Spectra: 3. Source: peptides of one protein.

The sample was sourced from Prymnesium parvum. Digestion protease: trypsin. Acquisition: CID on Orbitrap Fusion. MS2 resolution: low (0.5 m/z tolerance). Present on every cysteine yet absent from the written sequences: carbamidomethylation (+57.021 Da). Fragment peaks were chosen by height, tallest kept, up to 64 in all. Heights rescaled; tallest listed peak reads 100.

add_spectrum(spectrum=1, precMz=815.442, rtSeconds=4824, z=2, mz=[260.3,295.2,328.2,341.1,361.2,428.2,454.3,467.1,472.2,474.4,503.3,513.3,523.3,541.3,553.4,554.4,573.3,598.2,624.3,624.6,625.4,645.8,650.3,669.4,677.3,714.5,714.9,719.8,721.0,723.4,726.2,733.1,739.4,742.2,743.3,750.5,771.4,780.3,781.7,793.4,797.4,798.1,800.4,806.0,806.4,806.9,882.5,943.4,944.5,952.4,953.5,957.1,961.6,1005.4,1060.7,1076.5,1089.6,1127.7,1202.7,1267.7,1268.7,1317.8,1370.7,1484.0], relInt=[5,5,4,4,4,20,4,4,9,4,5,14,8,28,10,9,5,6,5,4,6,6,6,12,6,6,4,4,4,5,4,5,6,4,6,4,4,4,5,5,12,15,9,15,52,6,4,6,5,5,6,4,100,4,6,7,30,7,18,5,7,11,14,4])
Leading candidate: SPQDLKPFTINELK [99%]
Fragment matches: 260.3: y2 | 503.3: y4 | 961.6: y8 | 1089.6: y9 | 1202.7: y10 | 1317.8: y11 | 723.4: y12++ | 428.2: b4 | 541.3: b5 | 669.4: b6 | 1127.7: b10 | 1370.7: b12 | 295.2: b3-H2O | 523.3: b5-H2O | 513.3: a5 | 806.4: precursor-H2O++

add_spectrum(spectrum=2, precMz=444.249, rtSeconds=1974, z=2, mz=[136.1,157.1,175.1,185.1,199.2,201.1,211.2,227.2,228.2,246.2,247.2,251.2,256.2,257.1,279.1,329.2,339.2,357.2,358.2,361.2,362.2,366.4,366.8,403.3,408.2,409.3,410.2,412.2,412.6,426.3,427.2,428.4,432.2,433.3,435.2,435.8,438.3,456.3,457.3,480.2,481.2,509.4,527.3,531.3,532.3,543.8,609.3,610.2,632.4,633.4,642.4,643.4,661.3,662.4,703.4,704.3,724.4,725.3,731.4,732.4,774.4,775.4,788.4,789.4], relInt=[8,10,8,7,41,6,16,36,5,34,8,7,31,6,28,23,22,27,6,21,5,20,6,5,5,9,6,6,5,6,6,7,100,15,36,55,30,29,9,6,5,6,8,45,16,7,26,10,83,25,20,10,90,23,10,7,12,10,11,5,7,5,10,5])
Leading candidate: VGVTVADAR [99%]
Fragment matches: 175.1: y1 | 246.2: y2 | 361.2: y3 | 432.2: y4 | 531.3: y5 | 632.4: y6 | 731.4: y7 | 366.4: y7++ | 788.4: y8 | 157.1: b2 | 256.2: b3 | 357.2: b4 | 456.3: b5 | 527.3: b6 | 642.4: b7 | 339.2: b4-H2O | 438.3: b5-H2O | 509.4: b6-H2O | 329.2: a4 | 428.4: a5 | 435.2: precursor-H2O++ | 358.2: b4 13C | 362.2: y3 13C | 433.3: y4 13C | 457.3: b5 13C | 532.3: y5 13C | 633.4: y6 13C | 643.4: b7 13C | 732.4: y7 13C | 789.4: y8 13C

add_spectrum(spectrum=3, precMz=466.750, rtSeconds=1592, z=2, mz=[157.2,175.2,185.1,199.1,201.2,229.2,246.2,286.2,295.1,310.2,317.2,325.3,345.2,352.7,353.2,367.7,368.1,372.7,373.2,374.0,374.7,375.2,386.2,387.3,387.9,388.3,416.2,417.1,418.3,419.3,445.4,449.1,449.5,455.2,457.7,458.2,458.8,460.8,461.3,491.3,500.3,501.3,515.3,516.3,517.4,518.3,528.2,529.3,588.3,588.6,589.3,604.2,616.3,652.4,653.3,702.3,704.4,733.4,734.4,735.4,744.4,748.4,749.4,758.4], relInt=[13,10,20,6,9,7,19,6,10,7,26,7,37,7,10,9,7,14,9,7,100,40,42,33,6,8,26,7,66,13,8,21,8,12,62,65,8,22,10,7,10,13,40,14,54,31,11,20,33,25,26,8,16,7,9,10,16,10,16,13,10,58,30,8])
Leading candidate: LACAVTAAR [99%]
Fragment matches: 175.2: y1 | 246.2: y2 | 418.3: y4 | 517.4: y5 | 588.3: y6 | 748.4: y7 | 374.7: y7++ | 185.1: b2 | 345.2: b3 | 416.2: b4 | 515.3: b5 | 616.3: b6 | 758.4: b8 | 229.2: y2-NH3 | 500.3: y5-NH3 | 157.2: a2 or y1-H2O | 317.2: y3 or a3 | 457.7: precursor-H2O++ | 417.1: b4 13C | 419.3: y4 13C | 516.3: b5 13C | 749.4: y7 13C

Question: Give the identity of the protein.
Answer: 1-deoxy-D-xylulose-5-phosphate synthase (AB1Y20_016559, A0AB34ID38).

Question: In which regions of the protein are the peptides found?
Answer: SPQDLKPFTINELK (75-88), LACAVTAAR (606-614), VGVTVADAR (623-631).

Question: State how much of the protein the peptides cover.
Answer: Of 738 residues, they cover 32 (4%).